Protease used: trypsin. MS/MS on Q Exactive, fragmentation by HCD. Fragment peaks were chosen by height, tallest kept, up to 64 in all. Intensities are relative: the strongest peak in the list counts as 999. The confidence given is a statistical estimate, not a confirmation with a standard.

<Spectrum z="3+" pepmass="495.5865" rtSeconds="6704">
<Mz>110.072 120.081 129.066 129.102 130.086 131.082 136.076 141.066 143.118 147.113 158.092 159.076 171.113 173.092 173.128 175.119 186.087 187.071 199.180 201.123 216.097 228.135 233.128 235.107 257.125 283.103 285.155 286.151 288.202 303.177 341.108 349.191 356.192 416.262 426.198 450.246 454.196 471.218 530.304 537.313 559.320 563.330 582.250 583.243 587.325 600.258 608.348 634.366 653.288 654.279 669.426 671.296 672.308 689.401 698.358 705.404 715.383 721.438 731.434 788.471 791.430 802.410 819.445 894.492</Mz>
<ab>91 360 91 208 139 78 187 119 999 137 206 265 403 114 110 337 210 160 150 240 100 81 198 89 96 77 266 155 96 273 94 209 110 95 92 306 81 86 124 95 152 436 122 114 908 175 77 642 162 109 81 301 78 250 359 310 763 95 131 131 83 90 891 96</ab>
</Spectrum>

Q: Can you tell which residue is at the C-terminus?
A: R (arginine).

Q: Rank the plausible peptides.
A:
* QNDLEAVQGNIQR, very strong, 99%

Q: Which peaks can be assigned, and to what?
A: y1 +R at 175.119, y2 +Q at 303.177, y3 +I at 416.262, y4 +N at 530.304, y5 +G at 587.325, y6 +Q at 715.383, b4 at 471.218, b5 +E at 600.258, b6 +A at 671.296, y1-NH3 at 158.092, y2-NH3 at 286.151, y6-NH3 at 698.358, b3-NH3 at 341.108, b4-NH3 at 454.196, b5-H2O at 582.250, b5-NH3 at 583.243, b6-H2O at 653.288, b6-NH3 at 654.279, internal-VQG at 285.155, internal-NIQ at 356.192

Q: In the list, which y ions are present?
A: y1, y2, y3, y4, y5 and y6.

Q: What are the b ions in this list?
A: b4, b5 and b6.